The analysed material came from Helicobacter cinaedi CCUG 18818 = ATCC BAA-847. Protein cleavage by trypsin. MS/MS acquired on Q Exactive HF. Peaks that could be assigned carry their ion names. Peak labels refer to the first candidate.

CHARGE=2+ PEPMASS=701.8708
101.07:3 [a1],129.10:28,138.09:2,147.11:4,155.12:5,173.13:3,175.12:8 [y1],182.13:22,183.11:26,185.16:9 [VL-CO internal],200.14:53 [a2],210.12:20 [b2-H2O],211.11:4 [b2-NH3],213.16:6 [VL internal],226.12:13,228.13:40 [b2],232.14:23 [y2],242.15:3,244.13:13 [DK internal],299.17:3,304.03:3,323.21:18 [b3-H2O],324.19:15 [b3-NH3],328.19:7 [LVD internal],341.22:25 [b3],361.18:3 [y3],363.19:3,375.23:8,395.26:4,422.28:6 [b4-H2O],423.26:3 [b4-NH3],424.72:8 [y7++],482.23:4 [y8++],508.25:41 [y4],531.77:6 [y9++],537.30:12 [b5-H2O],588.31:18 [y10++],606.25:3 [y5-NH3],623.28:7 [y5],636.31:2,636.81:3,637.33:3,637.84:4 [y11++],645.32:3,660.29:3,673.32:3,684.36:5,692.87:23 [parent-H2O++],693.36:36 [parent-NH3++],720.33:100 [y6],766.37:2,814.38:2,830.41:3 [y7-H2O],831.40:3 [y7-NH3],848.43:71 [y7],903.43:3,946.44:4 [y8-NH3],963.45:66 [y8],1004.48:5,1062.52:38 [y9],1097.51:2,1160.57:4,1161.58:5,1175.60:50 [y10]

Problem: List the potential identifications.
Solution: QVLVDKPDFEGR
How sure: 99%

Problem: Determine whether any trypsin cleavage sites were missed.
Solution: Zero.

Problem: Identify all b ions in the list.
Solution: b2 and b3.

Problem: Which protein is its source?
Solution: ATP-dependent zinc metalloprotease FtsH (ftsH_2, A0AAI8ML69), residues 337 to 348.

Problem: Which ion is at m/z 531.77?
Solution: m/z 531.77: y9++, the last 9 residues (VDKPDFEGR), charge 2+.